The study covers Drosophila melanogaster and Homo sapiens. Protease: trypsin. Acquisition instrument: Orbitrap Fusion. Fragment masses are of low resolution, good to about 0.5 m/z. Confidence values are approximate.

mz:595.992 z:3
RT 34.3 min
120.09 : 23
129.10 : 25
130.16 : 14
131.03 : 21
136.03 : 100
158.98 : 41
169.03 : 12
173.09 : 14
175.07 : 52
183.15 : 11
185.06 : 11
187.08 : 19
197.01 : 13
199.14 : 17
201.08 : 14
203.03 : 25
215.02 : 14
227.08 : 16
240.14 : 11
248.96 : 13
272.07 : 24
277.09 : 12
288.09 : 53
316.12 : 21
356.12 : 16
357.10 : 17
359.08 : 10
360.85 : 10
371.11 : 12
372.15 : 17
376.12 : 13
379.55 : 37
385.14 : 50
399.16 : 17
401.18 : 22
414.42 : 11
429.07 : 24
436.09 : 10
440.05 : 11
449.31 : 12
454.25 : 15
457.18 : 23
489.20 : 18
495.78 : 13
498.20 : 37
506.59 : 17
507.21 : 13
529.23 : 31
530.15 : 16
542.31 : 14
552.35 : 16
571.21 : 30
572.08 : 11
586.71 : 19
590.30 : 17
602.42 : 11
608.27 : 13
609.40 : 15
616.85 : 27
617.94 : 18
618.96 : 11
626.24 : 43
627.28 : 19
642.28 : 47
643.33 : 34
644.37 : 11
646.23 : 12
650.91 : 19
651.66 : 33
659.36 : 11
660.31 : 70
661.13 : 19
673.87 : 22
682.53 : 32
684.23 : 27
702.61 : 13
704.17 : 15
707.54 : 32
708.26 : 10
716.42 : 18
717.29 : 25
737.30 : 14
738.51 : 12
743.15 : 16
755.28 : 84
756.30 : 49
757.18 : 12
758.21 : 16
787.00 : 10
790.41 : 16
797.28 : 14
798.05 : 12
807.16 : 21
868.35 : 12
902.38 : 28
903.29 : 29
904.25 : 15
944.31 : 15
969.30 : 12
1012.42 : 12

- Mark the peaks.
  175.07,y1
203.03,b2
288.09,y2
316.12,b3
385.14,y3
429.07,b4
498.20,y4
542.31,b5
608.27,y5-H2O
626.24,y5
627.28,y5 13C
737.30,y6-H2O
755.28,y6
756.30,y6 13C
868.35,y7

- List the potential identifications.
  MALILDC[Carbamidomethyl]TLEQLPLR
Assignment confidence: high